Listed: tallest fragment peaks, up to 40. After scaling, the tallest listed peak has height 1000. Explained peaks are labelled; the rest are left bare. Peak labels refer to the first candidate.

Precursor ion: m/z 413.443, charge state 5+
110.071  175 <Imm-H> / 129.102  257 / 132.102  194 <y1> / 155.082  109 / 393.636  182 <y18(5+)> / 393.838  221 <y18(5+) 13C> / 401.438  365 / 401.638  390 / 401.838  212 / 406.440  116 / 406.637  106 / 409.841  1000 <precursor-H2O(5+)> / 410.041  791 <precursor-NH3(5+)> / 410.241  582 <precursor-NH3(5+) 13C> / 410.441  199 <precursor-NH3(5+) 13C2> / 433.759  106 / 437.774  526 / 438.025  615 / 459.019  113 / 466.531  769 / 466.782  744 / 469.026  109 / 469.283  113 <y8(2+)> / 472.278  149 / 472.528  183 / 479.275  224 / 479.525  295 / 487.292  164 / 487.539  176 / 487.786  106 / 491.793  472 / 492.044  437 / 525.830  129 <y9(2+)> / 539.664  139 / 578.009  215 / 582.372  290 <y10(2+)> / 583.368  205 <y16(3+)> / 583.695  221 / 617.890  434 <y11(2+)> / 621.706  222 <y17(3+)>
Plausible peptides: {"[Acetyl]-GTDSRAAKALLARARTLHL": 0.90}
Modified residues: acetylation on the N-terminus
Chemical formula: C88H155N31O26
Calculated monoisotopic mass: 2062.1760 Da
Cleavages seen: 8 of 18
Source protein: Glutamate--cysteine ligase regulatory subunit (GCLM, P48507)
Protein positions: 2-20
Species: Homo sapiens

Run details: The study's record names Escherichia coli and Homo sapiens. Experimental condition: strain: A549; material: cells. Note that the peptides were measured with no protease digestion. The instrument in this experiment was Orbitrap Exploris 480; ions were fragmented by HCD.